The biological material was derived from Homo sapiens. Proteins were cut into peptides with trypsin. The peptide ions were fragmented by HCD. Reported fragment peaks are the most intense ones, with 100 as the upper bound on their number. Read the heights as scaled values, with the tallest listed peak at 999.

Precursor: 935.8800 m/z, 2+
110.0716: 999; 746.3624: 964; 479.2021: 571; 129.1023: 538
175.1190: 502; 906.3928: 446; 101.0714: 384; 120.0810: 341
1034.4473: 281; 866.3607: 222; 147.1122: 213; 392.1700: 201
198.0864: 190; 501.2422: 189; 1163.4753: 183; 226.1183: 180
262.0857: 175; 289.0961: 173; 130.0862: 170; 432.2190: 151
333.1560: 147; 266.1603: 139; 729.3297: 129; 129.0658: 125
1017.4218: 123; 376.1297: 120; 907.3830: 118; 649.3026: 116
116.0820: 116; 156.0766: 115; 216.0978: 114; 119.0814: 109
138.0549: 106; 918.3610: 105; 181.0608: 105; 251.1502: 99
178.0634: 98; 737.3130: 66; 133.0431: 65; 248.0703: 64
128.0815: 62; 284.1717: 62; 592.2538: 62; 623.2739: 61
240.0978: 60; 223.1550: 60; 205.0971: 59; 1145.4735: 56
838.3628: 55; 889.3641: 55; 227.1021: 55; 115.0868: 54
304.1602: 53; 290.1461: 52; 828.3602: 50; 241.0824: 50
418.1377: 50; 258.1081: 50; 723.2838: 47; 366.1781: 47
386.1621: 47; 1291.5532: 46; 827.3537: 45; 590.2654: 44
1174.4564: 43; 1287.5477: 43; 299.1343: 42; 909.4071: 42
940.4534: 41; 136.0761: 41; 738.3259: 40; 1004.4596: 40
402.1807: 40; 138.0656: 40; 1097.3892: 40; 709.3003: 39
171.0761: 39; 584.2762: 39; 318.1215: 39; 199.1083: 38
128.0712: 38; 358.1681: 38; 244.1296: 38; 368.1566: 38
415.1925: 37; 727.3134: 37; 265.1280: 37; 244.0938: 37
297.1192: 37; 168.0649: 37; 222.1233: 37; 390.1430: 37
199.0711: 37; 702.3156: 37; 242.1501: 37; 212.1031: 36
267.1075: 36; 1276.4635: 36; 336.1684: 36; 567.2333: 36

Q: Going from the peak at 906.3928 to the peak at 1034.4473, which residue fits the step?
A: Spacing 128.0545 -> glutamine (Q), residue mass 128.0586.

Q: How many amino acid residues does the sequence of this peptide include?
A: 16 amino acid residues.

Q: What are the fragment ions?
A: 101.0714 -> Q immonium; 120.0810 -> F immonium; 133.0431 -> C(cam) immonium; 175.1190 -> y1; 205.0971 -> b2; 318.1215 -> y2-NH3; 333.1560 -> b3; 376.1297 -> internal QSC[Carbamidomethyl]; 392.1700 -> y3; 402.1807 -> b4-H2O; 418.1377 -> internal C[Carbamidomethyl]QE; 479.2021 -> y4; 649.3026 -> y6; 729.3297 -> y7-NH3; 746.3624 -> y7; 889.3641 -> y8-NH3; 906.3928 -> y8; 1017.4218 -> y9-NH3; 1034.4473 -> y9; 1145.4735 -> y10-H2O; 1291.5532 -> y11

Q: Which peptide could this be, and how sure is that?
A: FGQSC[Carbamidomethyl]QEQC[Carbamidomethyl]PGISGC[Carbamidomethyl]R, 0.99

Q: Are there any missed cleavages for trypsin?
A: The peptide contains none.

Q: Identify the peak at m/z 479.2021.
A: m/z: 479.2021 | Ion: y4 | Description: the last 4 residues (SGCR), charge 1+

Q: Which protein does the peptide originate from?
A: Tyrosine-protein kinase receptor Tie-1 (TIE1, P35590), residues 264 to 279.

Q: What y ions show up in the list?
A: y1, y3, y4, y6, y7, y8, y9 and y11.